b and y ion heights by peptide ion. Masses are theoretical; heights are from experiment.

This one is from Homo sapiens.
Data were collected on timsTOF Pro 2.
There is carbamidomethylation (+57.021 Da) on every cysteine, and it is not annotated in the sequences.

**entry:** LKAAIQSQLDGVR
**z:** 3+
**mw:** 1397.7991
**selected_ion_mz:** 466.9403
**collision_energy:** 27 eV
mass/charge  rel. int.  assignment
313.223  38  b3
331.209  88  y3
384.261  100  b4
446.236  69  y4
497.345  34  b5
559.320  65  y5
563.317  25  b11++
579.317  7  y11++
625.403  39  b6
643.365  47  y12++
687.378  43  y6
712.435  32  b7
774.410  28  y7
1015.553  24  y9
1157.627  11  y11
END

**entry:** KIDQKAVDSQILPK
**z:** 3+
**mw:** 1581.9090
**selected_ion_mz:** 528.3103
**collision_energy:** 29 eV
mass/charge  rel. int.  assignment
244.166  40  y2
342.706  52  b6++
357.213  33  b3
357.250  41  y3
449.753  42  b8++
450.263  35  y8++
470.334  41  y4
493.269  51  b9++
549.830  40  y10++
557.299  43  b10++
598.392  11  y5
613.367  12  b5
613.841  49  b11++
613.859  29  y11++
670.383  24  b12++
671.372  41  y12++
684.404  4  b6
685.424  35  y6
727.914  100  y13++
783.472  25  b7
800.451  55  y7
898.499  20  b8
899.520  36  y8
970.557  13  y9
985.531  16  b9
1098.652  25  y10
1113.590  22  b10
1226.674  18  b11
1226.710  19  y11
END

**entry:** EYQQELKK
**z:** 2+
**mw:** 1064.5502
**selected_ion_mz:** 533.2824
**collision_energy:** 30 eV
mass/charge  rel. int.  assignment
275.208  35  y2
293.113  14  b2
388.292  15  y3
421.172  13  b3
517.334  87  y4
549.230  10  b4
645.393  100  y5
678.273  10  b5
773.452  85  y6
791.357  12  b6
919.452  10  b7
936.515  15  y7
END

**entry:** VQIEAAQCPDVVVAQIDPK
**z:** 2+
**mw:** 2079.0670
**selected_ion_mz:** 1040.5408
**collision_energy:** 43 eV
mass/charge  rel. int.  assignment
470.261  99  b4
541.298  86  b5
600.335  54  y5
612.335  90  b6
671.372  26  y6
740.394  79  b7
869.509  100  y8
900.424  57  b8
1180.657  32  y11
1211.573  65  b11
1340.688  94  y12
1480.746  82  b14
END

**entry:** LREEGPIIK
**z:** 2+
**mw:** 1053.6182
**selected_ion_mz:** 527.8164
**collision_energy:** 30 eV
mass/charge  rel. int.  assignment
260.197  17  y2
270.192  27  b2
527.355  24  y5
528.278  19  b4
585.299  81  b5
656.398  16  y6
682.352  27  b6
785.440  16  y7
795.436  100  b7
908.520  20  b8
END